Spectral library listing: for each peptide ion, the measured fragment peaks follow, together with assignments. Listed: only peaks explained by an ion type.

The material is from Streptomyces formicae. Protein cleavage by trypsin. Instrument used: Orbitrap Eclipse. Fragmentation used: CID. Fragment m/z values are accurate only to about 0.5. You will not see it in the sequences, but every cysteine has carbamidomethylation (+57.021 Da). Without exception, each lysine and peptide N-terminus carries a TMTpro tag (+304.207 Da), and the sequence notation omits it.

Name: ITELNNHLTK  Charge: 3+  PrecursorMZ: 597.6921
401.7 11 y(4)++
418.3 4 b(1)
451.3 26 y(1)
495.2 4 b(6)++
515.8 4 y(6)++
552.3 100 y(2)
553.4 14 y(2) isotope
563.8 84 b(7)++
572.3 14 y(7)++
592.1 42 prec-H2O+++
620.4 46 a(3) or b(8)++
648.4 20 b(3)
649.4 4 b(3) isotope
665.4 50 y(3)
666.4 13 y(3) isotope
670.9 17 b(9)++
761.5 6 b(4)
875.5 8 b(5)
989.5 27 b(6)
990.6 10 b(6) isotope
Chance of being right: 0.99

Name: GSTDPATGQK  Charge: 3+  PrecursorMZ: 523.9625
290.2 15 y(2)++
369.2 52 y(4)++
381.7 6 b(5)++
417.1 19 b(6)++
451.3 94 y(1)
452.4 12 y(1) isotope
453.3 33 y(6)++
467.7 100 b(7)++
487.3 81 b(8)-H2O++
496.2 12 b(8)++
518.0 52 prec-H2O+++
550.3 9 b(3)
551.4 40 b(9)-H2O++
560.3 17 b(9)++
579.4 37 y(2)
636.4 42 y(3)
665.3 80 b(4)
666.3 18 b(4) isotope
833.4 54 b(6)
834.3 9 b(6) isotope
934.5 11 b(7)
Chance of being right: 0.99

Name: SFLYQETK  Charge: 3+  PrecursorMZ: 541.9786
341.2 9 y(3)++
405.2 22 y(4)++
408.7 39 b(4)++
451.3 99 y(1)
452.4 24 y(1) isotope
472.3 29 b(5)++
487.3 11 y(5)++
521.4 18 b(2)-H2O
536.2 100 prec-H2O+++
552.4 78 y(2)
553.3 25 y(2) isotope
587.8 89 b(7)++
652.4 68 b(3)
653.4 38 b(3) isotope
681.4 37 y(3)
682.4 14 y(3) isotope
815.4 54 b(4)
943.5 13 b(5)
Chance of being right: 0.99